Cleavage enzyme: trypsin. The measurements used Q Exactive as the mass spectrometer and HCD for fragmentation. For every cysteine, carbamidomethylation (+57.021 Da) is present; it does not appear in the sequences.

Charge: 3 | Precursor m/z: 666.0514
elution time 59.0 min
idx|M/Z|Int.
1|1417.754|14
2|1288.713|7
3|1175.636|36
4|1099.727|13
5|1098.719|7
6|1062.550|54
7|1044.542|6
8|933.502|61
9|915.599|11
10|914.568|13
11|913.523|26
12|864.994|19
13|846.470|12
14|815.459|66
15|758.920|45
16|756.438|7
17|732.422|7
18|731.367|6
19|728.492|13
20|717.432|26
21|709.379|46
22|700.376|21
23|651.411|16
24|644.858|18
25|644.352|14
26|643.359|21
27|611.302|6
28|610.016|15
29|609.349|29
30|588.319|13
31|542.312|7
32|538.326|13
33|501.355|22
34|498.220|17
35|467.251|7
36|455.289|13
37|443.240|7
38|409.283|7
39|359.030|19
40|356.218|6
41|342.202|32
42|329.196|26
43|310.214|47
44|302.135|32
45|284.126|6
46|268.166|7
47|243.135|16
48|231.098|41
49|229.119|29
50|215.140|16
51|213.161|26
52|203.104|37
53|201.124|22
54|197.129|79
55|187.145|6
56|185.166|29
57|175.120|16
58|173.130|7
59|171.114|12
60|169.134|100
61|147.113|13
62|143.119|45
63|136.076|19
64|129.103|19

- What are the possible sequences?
  GLPVLVELLQ(deam)SETDKVVR
Reliability: 99%

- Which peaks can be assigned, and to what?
  a2 (143.119); internal PV-CO (169.134); b2 (171.114); y1 (175.120); internal VL-CO (185.166); internal PV (197.129); internal VE-CO (201.124); internal ET-CO (203.104); internal VL (213.161); internal EL-CO (215.140); internal VE (229.119); internal ET (231.098); internal EL (243.135); b3 (268.166); internal LPV (310.214); internal LVE (342.202); internal ELL (356.218); internal PVLV (409.283); internal LVEL (455.289); y8++ (467.251); y4 (501.355); internal PVLVE (538.326); y10++ (588.319); y16+++ (609.349); y11++ (644.858); internal PVLVEL (651.411); y12-H2O++ (700.376); y12++ (709.379); y6 (717.432); y13++ (758.920); y14++ (815.459); y7 (846.470); y15++ (864.994); y16++ (913.523); y8 (933.502); y9-H2O (1044.542); y9 (1062.550); y10 (1175.636); y11 (1288.713); y12 (1417.754)